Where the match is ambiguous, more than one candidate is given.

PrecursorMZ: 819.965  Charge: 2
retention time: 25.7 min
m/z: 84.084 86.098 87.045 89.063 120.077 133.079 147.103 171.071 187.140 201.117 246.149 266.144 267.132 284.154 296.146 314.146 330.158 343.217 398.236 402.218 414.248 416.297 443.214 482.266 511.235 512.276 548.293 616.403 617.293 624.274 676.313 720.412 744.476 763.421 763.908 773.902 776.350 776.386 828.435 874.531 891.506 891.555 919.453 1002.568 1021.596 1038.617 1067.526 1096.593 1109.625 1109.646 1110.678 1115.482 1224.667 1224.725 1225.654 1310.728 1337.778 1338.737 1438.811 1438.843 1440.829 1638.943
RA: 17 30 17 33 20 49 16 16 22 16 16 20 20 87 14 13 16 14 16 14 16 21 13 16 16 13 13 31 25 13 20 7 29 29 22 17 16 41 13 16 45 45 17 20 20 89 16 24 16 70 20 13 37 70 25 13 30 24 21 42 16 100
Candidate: ISTIDAFFQSILRK
Estimated probability: 0.99
Not ruled out: n/a
Modifications: none
Molecular formula: C76H123N19O21
Monoisotopic mass: 1637.9141 Da
Share of listed intensity explained: 29%
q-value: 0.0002
Neutral mass: 1637.915 Da
Order not shown by the fragments: S10-I11, L12-K14
Peak assignments:
1038.617  y8
1109.646  y9
891.555  y7
1224.667  y10
616.403  y5
1337.778  y11
86.098  imm L/I
744.476  y6
763.421  y13^2+
1438.811  y12
416.297  y3
1021.596  y8-NH3
874.531  y7-NH3
512.276  b5-H2O

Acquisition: Sample details: organism: Helicobacter pylori. Protein digestion was performed with trypsin.